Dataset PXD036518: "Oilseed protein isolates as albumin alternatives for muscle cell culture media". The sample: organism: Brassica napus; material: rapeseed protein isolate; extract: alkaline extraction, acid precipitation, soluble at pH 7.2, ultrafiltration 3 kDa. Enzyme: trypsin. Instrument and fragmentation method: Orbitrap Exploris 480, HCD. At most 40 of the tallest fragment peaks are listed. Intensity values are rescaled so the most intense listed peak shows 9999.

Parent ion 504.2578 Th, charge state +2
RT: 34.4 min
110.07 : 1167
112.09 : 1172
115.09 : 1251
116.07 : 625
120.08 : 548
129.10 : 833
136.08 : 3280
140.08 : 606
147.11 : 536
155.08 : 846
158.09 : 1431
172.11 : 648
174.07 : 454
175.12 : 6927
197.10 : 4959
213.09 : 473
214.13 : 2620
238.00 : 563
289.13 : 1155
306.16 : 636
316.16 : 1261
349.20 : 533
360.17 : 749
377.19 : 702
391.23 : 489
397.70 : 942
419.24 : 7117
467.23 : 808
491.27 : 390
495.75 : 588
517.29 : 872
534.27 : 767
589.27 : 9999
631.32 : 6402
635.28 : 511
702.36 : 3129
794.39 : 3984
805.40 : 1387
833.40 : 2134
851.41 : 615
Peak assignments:
m/z 175.12: y1 +R
m/z 306.16: y2 +M
m/z 419.24: y3 +I
m/z 534.27: y4 +D
m/z 631.32: y5 +P
m/z 316.16: y5^2
m/z 794.39: y6 +Y
m/z 397.70: y6^2
m/z 214.13: b2 +GR
m/z 377.19: b3 +Y
m/z 589.27: b5 +PD
m/z 702.36: b6 +I
m/z 833.40: b7 +M
m/z 158.09: y1-NH3
m/z 289.13: y2-NH3
m/z 467.23: y7-NH3^2
m/z 197.10: b2-NH3
m/z 360.17: b3-NH3
m/z 349.20: a3
m/z 805.40: a7
m/z 495.75: precursor-NH3^2
m/z 213.09: internal-PD
m/z 112.09: immonium R-NH3
m/z 136.08: immonium Y
Call: GRYPDIMR (0.99)
Modifications: none
Calculated monoisotopic mass: 1006.5018 Da
Precursor mass error: -0.8 ppm
Bonds covered: 6 of 7
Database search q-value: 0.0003
Neutral mass: 1006.501 Da